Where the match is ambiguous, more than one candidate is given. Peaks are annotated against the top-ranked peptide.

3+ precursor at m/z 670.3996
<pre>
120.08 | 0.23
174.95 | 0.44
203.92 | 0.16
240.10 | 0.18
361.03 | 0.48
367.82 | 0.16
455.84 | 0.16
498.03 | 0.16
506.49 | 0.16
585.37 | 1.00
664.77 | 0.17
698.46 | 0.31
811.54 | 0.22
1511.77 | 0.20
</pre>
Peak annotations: 120.08 -> immonium F; 585.37 -> y5; 698.46 -> y6; 811.54 -> y7
Peptide candidates:
* FVNAVDPASLALIIPIISR (60%)
Measured neutral mass: 2008.177 Da

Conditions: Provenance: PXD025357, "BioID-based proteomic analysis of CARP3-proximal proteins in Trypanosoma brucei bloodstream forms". The analysed material came from Trypanosoma brucei. Sample conditions: material: cells; time: bloodstream form. Digestion: trypsin. Analysis was carried out on Q Exactive. These are deconvoluted peaks, so an ion of higher charge, the precursor included, can appear at its 1+ m/z.